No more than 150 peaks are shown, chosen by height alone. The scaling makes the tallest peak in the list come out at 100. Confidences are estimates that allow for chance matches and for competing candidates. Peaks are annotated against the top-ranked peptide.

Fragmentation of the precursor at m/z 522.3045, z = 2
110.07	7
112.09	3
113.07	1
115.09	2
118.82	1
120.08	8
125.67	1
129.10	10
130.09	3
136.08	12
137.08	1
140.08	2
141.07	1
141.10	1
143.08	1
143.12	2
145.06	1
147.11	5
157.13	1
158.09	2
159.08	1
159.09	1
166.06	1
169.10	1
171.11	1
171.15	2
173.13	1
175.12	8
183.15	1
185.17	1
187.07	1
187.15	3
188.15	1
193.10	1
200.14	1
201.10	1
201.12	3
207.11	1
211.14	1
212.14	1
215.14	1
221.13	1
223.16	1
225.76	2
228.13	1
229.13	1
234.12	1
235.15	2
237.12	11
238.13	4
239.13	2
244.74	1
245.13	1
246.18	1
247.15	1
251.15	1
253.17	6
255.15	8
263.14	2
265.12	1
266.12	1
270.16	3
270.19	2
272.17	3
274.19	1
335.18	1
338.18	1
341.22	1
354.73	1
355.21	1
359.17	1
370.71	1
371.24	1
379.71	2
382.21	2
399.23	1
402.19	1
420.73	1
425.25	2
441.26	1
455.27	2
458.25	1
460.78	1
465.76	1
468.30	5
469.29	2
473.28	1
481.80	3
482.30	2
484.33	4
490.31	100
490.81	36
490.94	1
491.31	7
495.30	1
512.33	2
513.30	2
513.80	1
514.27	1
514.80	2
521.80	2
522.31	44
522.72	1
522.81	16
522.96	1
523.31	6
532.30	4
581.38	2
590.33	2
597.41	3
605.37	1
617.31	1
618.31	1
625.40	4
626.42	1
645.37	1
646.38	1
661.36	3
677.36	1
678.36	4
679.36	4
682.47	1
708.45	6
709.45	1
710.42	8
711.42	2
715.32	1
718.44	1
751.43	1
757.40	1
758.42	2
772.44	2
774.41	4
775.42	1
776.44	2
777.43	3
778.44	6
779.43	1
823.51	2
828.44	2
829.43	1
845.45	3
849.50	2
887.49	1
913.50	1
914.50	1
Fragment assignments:
- 175.12: y1
- 272.17: y2
- 532.30: y4
- 645.37: y5
- 774.41: y6
- 465.76: y7(2+)
- 270.19: b2
- 399.23: b3
- 512.33: b4
- 625.40: b5
- 772.44: b6
- 158.09: y1-17
- 255.15: y2-17
- 355.21: y3-64
- 402.19: y3-17
- 468.30: y4-64
- 581.38: y5-64
- 710.42: y6-64
- 757.40: y6-17
- 913.50: y7-17
- 253.17: b2-17
- 382.21: b3-17
- 495.30: b4-17
- 371.24: a3
- 597.41: a5
- 490.31: precursor-64(2+)
- 513.30: precursor-18(2+)
- 522.31: precursor(2+)
- 112.09: imm(R-17)
- 490.81: precursor-64(2+) iso1
- 491.31: precursor-64(2+) iso2
- 513.80: precursor-18(2+) iso1
- 522.81: precursor(2+) iso1
- 523.31: precursor(2+) iso2
- 711.42: y6-64 iso1
- 775.42: y6 iso1
- 914.50: y7-17 iso1
Possible peptides: {"LREILM(+15.99)PR": "almost certain"}
Modified residues: oxidation on M6; Calculated mass: 1042.5957 Da; Matched intensity: 58%; Bonds covered: 7 of 7
Further peaks fit a co-eluting peptide: LSSPATLNSR [z=2] - b2 201.12, y5 590.33, y6 661.36, y7 758.42, y8 845.45

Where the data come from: For digestion, trypsin was used. These are HCD spectra.